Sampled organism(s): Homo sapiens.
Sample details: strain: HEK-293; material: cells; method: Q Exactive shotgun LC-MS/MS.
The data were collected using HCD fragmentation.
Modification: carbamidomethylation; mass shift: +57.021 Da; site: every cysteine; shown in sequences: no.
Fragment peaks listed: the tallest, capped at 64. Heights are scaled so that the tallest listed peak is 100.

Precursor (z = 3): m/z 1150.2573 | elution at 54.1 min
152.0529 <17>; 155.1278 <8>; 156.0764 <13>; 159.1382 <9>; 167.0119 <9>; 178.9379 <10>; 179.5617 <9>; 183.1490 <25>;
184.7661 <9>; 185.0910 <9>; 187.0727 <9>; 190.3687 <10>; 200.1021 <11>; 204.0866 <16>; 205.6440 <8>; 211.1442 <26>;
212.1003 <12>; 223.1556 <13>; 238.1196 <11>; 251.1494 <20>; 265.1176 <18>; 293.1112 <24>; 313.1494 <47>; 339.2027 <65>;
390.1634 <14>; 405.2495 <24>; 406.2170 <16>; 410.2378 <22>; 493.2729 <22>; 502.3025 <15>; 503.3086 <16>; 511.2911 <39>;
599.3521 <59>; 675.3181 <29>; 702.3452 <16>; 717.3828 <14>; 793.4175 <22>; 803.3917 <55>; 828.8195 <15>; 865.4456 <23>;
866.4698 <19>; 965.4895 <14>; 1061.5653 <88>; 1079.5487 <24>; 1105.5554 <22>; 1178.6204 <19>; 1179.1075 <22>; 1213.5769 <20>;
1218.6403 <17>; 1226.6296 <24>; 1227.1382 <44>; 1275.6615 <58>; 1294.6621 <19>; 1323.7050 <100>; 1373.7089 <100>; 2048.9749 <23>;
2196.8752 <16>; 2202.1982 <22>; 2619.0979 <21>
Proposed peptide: YEPIQATPPPPPLPSQYAQPSQPVTSASLHIH (high, 90%)
Formula: C158H238N40O47 | Monoisotopic mass: 3447.7463 Da | Error: +1.1 ppm | Matched intensity: 46% | Stretches of unproven order: Y1-E2, I4-A6, P10-Q19, P20-Q22, P23-V24, T25-L29, H30-I31
Fragment annotation: 1373.7089: y13, 1061.5653: y10, 339.2027: PIQ internal, 599.3521: PPPPPL internal, 803.3917: b7, 313.1494: PSQ internal, 1227.1382: y23^2+ 13C, 1226.6296: y23^2+, 293.1112: b2, 405.2495: PPPL internal, 865.4456: y8, 410.2378: PIQA internal, 251.1494: y2-H2O, 265.1176: a2, 702.3452: b6, 406.2170: y3, 502.3025: PPPPL internal, 390.1634: b3, 156.0764: y1